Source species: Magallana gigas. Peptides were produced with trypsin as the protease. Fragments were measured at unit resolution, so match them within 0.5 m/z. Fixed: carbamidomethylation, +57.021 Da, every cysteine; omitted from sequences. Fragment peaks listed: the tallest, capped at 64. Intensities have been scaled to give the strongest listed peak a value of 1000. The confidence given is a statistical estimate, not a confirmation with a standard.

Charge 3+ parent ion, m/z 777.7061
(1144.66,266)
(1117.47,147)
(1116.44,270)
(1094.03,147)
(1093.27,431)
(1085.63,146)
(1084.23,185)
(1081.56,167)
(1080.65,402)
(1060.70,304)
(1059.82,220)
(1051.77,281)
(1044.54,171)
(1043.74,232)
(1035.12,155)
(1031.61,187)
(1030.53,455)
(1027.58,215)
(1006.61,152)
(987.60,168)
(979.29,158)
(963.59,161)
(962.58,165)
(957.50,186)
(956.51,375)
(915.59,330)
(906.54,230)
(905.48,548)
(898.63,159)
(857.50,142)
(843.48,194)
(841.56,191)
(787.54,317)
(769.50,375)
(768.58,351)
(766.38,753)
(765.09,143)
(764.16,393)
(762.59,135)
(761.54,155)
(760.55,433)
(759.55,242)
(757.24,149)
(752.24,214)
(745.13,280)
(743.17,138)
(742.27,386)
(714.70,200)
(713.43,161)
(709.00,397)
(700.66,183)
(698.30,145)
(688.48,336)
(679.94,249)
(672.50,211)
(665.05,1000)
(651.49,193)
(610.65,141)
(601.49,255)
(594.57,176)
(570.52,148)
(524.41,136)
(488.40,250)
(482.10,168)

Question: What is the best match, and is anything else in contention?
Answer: {"VLECHGFLCANDQDALELVK": "almost certain"}

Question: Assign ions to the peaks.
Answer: 488.40 y4, 594.57 b10²⁺, 601.49 y5, 651.49 b11²⁺, 672.50 y6, 688.48 y12²⁺, 709.00 b12²⁺, 745.13 y13²⁺, 787.54 y7, 843.48 b7, 915.59 y8, 956.51 b8, 957.50 b8 M+1, 1030.53 y9, 1031.61 y9 M+1, 1043.74 b18²⁺, 1084.23 b19-H2O²⁺, 1093.27 b19²⁺, 1144.66 y10

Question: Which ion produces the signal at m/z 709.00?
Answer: It is b12²⁺ at m/z 709.00: the first 12 residues (VLECHGFLCAND), charge 2+.

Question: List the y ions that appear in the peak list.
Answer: y4, y5, y6, y7, y8, y9, y10, y12 and y13.

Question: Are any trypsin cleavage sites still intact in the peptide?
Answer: None were missed.

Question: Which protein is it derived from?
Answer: PID domain-containing protein (CGI_10013933, K1PQ52), residues 152 to 171.